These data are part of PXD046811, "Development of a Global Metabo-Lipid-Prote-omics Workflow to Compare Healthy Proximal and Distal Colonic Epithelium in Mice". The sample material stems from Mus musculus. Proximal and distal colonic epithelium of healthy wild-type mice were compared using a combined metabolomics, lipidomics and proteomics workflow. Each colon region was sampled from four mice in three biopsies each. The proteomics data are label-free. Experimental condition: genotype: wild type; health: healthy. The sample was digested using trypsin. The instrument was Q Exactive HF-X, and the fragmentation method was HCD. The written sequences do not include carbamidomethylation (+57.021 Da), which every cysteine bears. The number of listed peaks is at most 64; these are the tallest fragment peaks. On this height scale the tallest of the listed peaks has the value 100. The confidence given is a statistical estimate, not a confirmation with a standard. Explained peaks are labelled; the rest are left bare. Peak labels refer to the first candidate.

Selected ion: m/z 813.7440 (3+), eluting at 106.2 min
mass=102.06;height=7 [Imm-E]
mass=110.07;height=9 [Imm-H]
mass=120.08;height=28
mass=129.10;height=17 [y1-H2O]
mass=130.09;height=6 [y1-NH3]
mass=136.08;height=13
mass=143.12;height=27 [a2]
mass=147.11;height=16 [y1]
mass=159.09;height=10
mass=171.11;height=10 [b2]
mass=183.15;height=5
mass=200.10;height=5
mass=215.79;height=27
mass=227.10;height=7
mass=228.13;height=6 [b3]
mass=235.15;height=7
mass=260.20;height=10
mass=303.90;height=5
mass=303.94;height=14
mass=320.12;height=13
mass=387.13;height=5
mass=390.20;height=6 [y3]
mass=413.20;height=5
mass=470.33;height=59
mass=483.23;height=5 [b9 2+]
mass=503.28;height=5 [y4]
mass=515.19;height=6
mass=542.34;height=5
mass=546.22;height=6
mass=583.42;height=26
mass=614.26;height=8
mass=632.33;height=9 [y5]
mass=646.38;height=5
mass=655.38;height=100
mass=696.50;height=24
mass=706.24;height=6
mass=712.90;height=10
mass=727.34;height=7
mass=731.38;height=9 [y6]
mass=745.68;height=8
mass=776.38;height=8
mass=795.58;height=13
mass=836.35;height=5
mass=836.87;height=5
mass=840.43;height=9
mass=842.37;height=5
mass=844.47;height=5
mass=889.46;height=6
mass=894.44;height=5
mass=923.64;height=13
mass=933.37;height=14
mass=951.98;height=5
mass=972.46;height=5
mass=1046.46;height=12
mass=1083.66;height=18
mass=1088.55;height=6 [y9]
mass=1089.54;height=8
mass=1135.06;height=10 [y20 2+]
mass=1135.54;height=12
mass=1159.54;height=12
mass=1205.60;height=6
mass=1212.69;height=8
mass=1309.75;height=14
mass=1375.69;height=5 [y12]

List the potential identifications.
1) AVGETPCHLVSSLDELVELNEK (secure)